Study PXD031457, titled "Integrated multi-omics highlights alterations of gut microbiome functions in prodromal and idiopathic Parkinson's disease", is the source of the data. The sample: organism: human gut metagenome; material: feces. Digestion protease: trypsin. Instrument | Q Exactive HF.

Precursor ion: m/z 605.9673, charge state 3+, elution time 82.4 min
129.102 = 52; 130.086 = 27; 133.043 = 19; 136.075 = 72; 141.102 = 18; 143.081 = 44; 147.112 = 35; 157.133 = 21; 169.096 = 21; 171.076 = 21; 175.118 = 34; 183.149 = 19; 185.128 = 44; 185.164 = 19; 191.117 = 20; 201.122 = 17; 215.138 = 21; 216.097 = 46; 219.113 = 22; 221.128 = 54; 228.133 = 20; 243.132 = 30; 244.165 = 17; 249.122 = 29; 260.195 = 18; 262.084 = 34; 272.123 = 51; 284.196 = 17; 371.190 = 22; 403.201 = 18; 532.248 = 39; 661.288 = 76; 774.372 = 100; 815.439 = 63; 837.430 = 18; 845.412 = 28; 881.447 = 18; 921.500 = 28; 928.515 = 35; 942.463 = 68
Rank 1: AAEVIEFNPALEENNR
Certainty: 99%
Theoretical neutral mass: 1814.8799 Da
Precursor mass error: +0.1 ppm
Measured neutral mass: 1814.880 Da
Order not fixed by the main ion series: I5-N8
What each peak is:
143.081 b2
175.118 y1
272.123 b3
371.190 b4
403.201 y3
532.248 y4
661.288 y5
774.372 y6
845.412 y7
942.463 y8